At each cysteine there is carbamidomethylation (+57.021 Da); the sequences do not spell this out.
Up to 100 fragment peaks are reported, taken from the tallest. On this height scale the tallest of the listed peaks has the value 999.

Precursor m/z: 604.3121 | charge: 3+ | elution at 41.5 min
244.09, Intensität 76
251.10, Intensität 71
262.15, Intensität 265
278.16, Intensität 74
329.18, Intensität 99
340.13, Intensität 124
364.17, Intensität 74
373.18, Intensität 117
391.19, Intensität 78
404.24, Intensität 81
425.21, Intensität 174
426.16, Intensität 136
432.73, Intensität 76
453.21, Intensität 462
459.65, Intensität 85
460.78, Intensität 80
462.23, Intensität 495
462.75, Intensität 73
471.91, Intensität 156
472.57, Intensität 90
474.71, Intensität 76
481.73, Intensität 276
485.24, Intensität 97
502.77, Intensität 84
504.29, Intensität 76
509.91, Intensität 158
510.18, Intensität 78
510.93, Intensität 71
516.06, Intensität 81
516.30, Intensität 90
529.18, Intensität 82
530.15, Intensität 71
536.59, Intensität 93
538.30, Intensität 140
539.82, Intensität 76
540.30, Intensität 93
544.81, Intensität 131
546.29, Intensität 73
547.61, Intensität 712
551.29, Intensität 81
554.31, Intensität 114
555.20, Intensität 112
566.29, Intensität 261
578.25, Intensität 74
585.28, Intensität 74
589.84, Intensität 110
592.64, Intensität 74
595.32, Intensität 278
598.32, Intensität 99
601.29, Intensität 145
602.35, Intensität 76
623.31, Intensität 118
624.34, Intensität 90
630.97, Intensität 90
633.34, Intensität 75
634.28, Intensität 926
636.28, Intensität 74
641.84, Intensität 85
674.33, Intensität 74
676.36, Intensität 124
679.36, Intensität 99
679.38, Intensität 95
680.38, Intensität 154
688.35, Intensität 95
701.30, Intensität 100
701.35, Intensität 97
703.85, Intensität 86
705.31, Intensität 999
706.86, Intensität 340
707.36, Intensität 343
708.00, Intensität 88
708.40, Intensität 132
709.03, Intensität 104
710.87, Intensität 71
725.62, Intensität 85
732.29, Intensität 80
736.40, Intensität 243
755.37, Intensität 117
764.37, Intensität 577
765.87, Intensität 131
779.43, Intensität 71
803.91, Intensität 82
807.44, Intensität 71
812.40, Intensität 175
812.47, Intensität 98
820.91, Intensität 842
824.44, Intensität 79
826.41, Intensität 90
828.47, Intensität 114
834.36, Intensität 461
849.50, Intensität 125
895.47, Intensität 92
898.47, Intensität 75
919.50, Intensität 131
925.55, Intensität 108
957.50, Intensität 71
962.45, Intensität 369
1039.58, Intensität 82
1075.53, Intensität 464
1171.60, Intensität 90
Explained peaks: {"y_2": 262.15, "y_3": 391.19, "y_4": 462.23, "y_6": 634.28, "y_7": 705.31, "y_8": 834.36, "y_9": 962.45, "y_9^2": 481.73, "y_10": 1075.53, "y_13^2": 706.86, "y_14^2": 764.37, "y_14^3": 509.91, "y_15^2": 820.91, "y_15^3": 547.61, "b_6": 623.31, "b_7": 736.40, "b_14^2": 710.87, "y_3-H2O": 373.18, "y_11-NH3": 1171.60, "y_14-H2O^2": 755.37, "y_15-NH3^2": 812.40, "b_10-H2O^2": 544.81, "a_6": 595.32, "p-H2O^3": 598.32, "int(AGD)": 244.09, "int(KEA)": 329.18, "int(DSH)": 340.13, "int(LDSH)": 453.21, "y_13^2 iso1": 707.36}
Peptide call: GLLDSHLIKEAGDAESR - 0.99
Elemental formula: C76H127N23O28
Calculated mass: 1809.9221 Da
Protein match: 14-3-3 protein sigma (SFN, P31947)
Position in protein: 101-117
Protein's organism: Homo sapiens
Cleavage: one end was not made by the enzyme

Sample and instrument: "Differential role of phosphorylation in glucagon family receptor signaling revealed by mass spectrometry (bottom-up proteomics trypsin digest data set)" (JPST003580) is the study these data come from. The material is from Homo sapiens. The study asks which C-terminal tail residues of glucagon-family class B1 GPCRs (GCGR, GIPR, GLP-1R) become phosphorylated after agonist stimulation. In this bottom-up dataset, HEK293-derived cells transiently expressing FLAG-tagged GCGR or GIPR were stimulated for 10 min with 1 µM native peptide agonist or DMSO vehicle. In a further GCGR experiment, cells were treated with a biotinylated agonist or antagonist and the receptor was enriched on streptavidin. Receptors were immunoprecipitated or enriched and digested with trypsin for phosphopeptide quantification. Sample conditions: strain: FreeStyle 293-F; material: cells; treatment: vehicle (DMSO); time: 10 min. Protease: trypsin.